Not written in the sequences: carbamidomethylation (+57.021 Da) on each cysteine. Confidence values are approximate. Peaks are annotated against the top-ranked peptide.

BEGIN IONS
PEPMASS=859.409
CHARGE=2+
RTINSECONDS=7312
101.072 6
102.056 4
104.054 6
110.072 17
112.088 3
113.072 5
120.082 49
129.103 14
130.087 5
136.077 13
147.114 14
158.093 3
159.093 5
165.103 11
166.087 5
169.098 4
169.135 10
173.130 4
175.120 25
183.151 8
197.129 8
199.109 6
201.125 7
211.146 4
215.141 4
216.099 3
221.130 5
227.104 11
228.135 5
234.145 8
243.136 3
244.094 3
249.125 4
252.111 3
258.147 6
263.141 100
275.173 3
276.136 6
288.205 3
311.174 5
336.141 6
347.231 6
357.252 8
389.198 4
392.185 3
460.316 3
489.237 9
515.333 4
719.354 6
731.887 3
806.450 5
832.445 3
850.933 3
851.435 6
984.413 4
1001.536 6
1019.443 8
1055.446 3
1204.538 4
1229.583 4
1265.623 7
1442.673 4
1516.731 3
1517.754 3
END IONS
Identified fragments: 120.082 immonium F, 129.103 y_1-18, 147.114 y_1, 719.354 y_6, 101.072 immonium Q, 276.136 b_2, 258.147 y_2-17, 130.087 y_1-17, 102.056 immonium E, 832.445 y_7, 275.173 y_2
First choice: FQSDNFFISELDQK
Confidence in the match: good, 90%
Close rivals: n/a
Theoretical neutral mass: 1716.7995 Da | Intensity explained: 22% | Backbone bonds with an ion: 5 of 13 | From protein: ATP-dependent RNA helicase SUV3, mitochondrial (SUV3, Q59TB2) | Residues: 554-567 | Protein's organism: Candida albicans
Probable second peptide in the scan: VGTPVNDMVTNMILSK (2+), giving 234.145 y_2, 347.231 y_3, 460.316 y_4, 806.450 y_7, 1265.623 y_11

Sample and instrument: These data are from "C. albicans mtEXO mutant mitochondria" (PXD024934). This one is from Candida albicans. Conditions of this sample: material: isolated mitochondria; extract: FASP trypsin digest. Proteolysis: trypsin. Recorded with HCD fragmentation (instrument: LTQ Orbitrap Elite).